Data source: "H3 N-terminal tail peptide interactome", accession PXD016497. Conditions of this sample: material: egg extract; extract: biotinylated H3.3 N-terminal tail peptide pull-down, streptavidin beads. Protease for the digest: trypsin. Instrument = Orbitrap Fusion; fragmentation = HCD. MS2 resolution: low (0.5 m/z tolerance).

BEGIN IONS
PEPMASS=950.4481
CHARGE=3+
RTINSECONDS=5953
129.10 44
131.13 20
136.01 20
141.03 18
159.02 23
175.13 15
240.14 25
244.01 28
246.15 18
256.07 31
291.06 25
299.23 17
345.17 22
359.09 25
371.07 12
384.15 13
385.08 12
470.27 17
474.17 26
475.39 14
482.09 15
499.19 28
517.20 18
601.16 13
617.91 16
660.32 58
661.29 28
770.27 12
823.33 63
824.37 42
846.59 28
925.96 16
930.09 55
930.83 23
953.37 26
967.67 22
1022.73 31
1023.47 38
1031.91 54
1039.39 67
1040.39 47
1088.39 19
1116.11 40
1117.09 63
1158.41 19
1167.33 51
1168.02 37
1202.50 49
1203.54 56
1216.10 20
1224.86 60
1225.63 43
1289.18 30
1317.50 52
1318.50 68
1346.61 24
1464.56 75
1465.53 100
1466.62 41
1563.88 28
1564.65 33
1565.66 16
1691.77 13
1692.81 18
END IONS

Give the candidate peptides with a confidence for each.
GTDQDTGIQLEKVFDYSEYWEVAR
Confidence: very high, 99%

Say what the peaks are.
136.01 imm Y
141.03 b2-H2O
175.13 y1
246.15 y2
256.07 b3-H2O
345.17 y3
384.15 b4-H2O
474.17 y4
499.19 b5-H2O
517.20 b5
601.16 b6-NH3
660.32 y5
661.29 y5 isotope
770.27 b8-H2O
823.33 y6
846.59 y13 2+
967.67 y15 2+
1031.91 y16 2+
1039.39 y8
1040.39 y8 isotope
1088.39 y17 2+
1158.41 b11
1167.33 y19 2+
1202.50 y9
1224.86 y20 2+
1317.50 y10
1346.61 y22 2+
1464.56 y11
1691.77 y13

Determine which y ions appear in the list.
y1, y2, y3, y4, y5, y6, y8, y9, y10, y11, y13, y15, y16, y17, y19, y20 and y22.

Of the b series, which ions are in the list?
b5 and b11.

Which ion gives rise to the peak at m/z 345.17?
The peak at m/z 345.17 is assigned to y3, which represents the last 3 residues (VAR), charge 1+.

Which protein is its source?
Pyruvate carboxylase (LOC108715122, A0A1L8GCZ4), residues 819 to 842; number of other genes with the same peptide: 1.